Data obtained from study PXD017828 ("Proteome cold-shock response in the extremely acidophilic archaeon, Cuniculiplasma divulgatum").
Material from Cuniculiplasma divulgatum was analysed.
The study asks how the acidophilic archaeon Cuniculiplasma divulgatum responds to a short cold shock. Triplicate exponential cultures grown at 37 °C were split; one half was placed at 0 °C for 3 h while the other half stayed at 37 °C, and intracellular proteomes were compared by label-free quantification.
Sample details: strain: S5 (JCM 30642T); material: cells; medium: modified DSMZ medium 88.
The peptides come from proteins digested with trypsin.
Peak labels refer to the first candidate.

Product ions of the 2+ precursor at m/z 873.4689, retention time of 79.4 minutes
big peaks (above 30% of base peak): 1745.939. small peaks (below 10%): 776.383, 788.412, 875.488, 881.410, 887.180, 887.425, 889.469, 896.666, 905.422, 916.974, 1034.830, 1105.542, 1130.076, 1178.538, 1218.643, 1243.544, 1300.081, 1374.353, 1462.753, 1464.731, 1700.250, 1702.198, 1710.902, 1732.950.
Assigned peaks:
m/z 776.383: y8
m/z 889.469: y9
m/z 1105.542: y11
m/z 1462.753: y14
m/z 1745.939: prec
Ranked matches: {"GLLPFLDTLDAGVASEK": "90%"}
Modifications: none; Monoisotopic mass: 1744.9247 Da; Error: -0.8 ppm; From protein: Protein GrpE (grpE, A0A1N5UXS7); Order not shown by the fragments: G1-L3, P4-L6, D7-T8, D10-K17